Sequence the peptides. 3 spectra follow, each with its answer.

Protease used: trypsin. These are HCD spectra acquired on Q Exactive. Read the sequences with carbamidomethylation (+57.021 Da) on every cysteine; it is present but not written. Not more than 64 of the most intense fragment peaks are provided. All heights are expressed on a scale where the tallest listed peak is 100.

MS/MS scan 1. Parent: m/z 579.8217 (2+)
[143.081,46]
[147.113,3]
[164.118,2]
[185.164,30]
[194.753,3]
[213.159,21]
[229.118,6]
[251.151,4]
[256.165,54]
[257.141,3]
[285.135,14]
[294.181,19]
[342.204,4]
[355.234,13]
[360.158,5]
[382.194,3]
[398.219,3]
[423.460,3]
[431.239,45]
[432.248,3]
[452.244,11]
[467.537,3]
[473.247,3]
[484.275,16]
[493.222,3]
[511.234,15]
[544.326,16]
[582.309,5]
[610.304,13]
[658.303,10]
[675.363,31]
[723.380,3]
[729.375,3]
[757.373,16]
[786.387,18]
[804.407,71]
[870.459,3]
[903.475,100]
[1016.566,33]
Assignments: y1 +K 147.113, y2 +F 294.181, y3 +H 431.239, y4 +I 544.326, y5 +M 675.363, y6 +E 804.407, y7 +V 903.475, y7²⁺ 452.244, y8 +I 1016.566, b1 +[Carbamyl]-V 143.081, b2 +I 256.165, b3 +V 355.234, b4 +E 484.275, IV-CO internal 185.164, IV internal 213.159, VE internal 229.118, IH internal 251.151, HF-CO internal 257.141, HF internal 285.135, IVE internal 342.204, VEM internal 360.158, MIH internal 382.194, IHF internal 398.219, EMIH internal 511.234
Proposed peptide: [Carbamyl]-VIVEMIHFK
P(correct): 0.90
PTMs: carbamylation on the N-terminus | Residues the ladder does not order: none

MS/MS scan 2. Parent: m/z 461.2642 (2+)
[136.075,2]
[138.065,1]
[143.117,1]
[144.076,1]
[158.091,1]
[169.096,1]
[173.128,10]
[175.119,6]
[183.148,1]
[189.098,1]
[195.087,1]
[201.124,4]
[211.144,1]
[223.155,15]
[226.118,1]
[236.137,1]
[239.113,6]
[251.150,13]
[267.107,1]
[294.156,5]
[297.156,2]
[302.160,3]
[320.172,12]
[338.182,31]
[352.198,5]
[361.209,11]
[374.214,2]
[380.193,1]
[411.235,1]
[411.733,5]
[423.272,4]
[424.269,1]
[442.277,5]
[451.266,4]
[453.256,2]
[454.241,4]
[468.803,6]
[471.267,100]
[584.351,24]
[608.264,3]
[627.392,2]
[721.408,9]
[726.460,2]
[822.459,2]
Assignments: y1 +R 175.119, y4 +AGA 374.214, y5 +P 471.267, y5²⁺ 236.137, y6 +I 584.351, y7 +H 721.408, y7²⁺ 361.209, y8 +T 822.459, y8²⁺ 411.733, b2 +VT 201.124, b3 +H 338.182, b4 +I 451.266, y1-NH3 158.091, y5-NH3 454.241, b3-H2O 320.172, a2 173.128, a4 423.272, PA internal 169.096, IP-CO internal 183.148, IP internal 211.144, HI-CO internal 223.155, PAG internal 226.118, TH internal 239.113, HI internal 251.150, PAGA internal 297.156, THI internal 352.198
Proposed peptide: VTHIPAGAR
P(correct): 0.90
PTMs: none | Termini: one end was not made by the enzyme | Residues the ladder does not order: A6-A8

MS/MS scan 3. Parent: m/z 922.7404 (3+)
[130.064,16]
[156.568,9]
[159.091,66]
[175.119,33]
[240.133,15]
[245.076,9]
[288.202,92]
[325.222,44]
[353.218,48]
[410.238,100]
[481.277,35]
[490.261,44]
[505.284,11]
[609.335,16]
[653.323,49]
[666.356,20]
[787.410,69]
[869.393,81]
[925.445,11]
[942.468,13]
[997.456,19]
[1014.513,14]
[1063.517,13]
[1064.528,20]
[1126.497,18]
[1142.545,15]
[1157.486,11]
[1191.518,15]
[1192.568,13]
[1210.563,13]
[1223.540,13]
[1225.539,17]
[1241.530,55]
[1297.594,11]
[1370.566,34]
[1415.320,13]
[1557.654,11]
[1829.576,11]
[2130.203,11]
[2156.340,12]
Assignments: y1 +R 175.119, y2 +I 288.202, y4 +SD 490.261, y5 +Y 653.323, y7 +SE 869.393, y8 +Q 997.456, y9 +E 1126.497, y10 +D 1241.530, y11 +E 1370.566, b3 +[Delta:H(2)C(2)]-VGG 240.133, b4 +L 353.218, b5 +G 410.238, b6 +A 481.277, b7 +Q 609.335, b8 +G 666.356, b14 1210.563, b13-H2O 1063.517, a4 325.222, ED internal 245.076, imm(W) 159.091
Proposed peptide: [Delta:H(2)C(2)]-VGGLGAQGPSGSSEWEDEQSEYSDIR
P(correct): 0.90
PTMs: an acetaldehyde adduct on the N-terminus | Residues the ladder does not order: V1-G3, P9-E14, S20-E21, S23-D24